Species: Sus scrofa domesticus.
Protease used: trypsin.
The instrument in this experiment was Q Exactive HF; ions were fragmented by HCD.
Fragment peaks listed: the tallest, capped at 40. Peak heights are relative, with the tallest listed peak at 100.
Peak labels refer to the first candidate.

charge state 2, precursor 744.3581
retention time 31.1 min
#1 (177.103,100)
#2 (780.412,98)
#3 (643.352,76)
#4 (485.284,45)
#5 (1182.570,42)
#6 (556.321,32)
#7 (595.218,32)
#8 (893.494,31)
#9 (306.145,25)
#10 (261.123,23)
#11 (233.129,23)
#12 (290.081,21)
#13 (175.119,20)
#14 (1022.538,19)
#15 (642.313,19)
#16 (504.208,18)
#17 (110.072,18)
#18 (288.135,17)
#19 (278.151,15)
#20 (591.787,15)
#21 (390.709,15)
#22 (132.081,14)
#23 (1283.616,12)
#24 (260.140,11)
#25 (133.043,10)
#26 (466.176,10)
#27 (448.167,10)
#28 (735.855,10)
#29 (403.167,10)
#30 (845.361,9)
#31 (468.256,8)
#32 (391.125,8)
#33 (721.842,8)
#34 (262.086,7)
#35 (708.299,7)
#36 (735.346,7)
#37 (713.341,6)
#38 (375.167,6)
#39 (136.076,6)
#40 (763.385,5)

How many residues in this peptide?
12 amino acid residues.

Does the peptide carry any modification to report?
Yes, it has carbamidomethylation on the N-terminus and carbamidomethylation on C3.

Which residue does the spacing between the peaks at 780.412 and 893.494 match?
Measured gap 113.082 versus residue mass 113.084: a match to leucine or isoleucine (L/I).

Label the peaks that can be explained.
177.103	a_1
780.412	y_7
643.352	y_6
485.284	y_4
1182.570	y_10
556.321	y_5
595.218	b_4
893.494	y_8
306.145	b_2
290.081	internal-C(cam)E
175.119	y_1
1022.538	y_9
642.313	y_11^2
110.072	imm(H)
288.135	b_2-H2O
278.151	a_2
591.787	y_10^2
390.709	y_7^2
1283.616	y_11
133.043	imm(C(cam))
466.176	b_3
448.167	b_3-H2O
403.167	internal-C(cam)EI
845.361	b_6
468.256	y_4-NH3
391.125	internal-TC(cam)E
262.086	internal-TC(cam)
708.299	b_5
735.346	parent-H2O^2
763.385	y_7-NH3

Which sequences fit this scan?
(cam)-FTC(cam)EIHSAPNVR (0.85)

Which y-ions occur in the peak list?
y1, y4, y5, y6, y7, y8, y9, y10 and y11.

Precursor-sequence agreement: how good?
Calculated m/z 744.3566 implies an error of +2.0 ppm.

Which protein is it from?
Titin (A0A8D0P1X1), residues 4460 to 4471 (not unique: other genes encoding it, 17).

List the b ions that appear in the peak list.
b2, b3, b4, b5 and b6.